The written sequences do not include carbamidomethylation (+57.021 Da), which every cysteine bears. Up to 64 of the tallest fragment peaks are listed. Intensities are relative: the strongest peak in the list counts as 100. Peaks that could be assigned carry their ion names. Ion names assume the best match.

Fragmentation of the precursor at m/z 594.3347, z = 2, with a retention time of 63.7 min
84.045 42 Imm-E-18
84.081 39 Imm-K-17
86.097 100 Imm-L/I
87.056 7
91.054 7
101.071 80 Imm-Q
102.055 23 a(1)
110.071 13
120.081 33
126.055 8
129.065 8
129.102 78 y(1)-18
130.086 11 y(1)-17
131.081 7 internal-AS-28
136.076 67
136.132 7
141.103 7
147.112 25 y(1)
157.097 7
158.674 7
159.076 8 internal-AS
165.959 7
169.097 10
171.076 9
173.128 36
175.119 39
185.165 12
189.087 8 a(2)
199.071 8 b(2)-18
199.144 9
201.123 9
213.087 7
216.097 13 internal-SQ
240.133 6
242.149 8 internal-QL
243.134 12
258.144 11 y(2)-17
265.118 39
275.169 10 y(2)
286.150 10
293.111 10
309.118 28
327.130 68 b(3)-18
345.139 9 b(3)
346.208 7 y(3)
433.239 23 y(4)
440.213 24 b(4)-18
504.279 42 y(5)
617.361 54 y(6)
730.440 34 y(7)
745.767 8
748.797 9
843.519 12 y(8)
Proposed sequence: ESQLIIASAQK (99%)
Modified residues: none
Chemical formula: C51H90N14O18
Theoretical neutral mass: 1186.6558 Da
Precursor error: -0.8 ppm
Intensity explained: 63%
Cleavages seen: 8 of 10

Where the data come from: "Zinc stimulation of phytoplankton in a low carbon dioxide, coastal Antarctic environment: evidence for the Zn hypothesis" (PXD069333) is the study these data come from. Digested with trypsin. What were the spectra measured on? Orbitrap Fusion.